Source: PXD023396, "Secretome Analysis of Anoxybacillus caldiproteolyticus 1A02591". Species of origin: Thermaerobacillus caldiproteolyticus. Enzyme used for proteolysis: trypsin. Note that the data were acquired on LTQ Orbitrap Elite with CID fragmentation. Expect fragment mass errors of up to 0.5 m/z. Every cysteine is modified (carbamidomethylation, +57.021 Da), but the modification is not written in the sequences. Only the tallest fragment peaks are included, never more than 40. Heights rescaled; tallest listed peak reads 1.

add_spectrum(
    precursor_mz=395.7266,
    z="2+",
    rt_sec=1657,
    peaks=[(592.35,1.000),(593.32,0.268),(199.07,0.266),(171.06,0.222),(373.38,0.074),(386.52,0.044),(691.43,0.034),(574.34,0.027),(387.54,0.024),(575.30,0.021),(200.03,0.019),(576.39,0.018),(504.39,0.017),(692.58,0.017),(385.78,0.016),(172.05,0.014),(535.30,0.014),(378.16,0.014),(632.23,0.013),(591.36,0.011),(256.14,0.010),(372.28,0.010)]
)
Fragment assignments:
y3 372.28
y5 592.35
y6 691.43
b2 199.07
y5-H2O 574.34
a2 171.06
y5 isotope 593.32
y6 isotope 692.58
Peptide call: VVGYQPK
Est. probability: 99%
Alternative assignments: none found
Formula: C37H59N9O10; Backbone bonds with an ion: 3 of 6; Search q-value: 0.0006; Source protein: Thioredoxin (HNR31_000484, A0A7V9Z462); Species: Thermaerobacillus caldiproteolyticus; Measured neutral mass: 789.439 Da; Order not shown by the fragments: G3-Y4, Q5-K7